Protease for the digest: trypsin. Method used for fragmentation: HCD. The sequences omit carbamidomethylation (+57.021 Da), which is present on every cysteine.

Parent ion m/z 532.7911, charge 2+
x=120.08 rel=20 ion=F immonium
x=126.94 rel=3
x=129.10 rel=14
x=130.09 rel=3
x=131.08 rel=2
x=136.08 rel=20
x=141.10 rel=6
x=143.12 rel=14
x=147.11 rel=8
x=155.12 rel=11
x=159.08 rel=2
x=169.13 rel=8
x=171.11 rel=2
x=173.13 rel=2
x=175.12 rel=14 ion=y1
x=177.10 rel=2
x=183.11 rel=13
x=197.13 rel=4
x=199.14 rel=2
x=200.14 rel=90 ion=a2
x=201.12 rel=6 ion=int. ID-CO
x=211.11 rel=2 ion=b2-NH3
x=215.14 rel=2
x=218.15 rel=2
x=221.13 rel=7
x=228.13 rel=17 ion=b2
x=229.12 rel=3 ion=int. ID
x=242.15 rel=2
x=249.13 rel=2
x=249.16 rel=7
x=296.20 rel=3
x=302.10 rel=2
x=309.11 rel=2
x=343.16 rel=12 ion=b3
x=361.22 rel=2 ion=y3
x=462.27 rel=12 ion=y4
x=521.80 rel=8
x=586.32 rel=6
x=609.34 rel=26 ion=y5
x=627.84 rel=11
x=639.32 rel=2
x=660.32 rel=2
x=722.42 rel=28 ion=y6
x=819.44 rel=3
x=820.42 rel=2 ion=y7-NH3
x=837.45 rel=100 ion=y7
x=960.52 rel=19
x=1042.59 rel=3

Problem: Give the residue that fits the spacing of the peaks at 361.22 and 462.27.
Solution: The distance between the peaks is 101.05, which fits the residue mass of threonine (T), 101.05.

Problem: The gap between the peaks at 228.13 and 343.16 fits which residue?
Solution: It works out to 115.03, which fits aspartate (D) (residue mass 115.03).

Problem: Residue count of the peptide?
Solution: 9 residues long.

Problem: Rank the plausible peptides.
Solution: NIDLFTSVR
Confidence: near certain

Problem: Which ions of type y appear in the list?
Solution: y1, y3, y4, y5, y6 and y7.

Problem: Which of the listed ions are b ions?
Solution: b2 and b3.

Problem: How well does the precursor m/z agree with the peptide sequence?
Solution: Since the calculated m/z is 532.7904, the error works out to +1.3 ppm.

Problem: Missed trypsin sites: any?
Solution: No missed sites.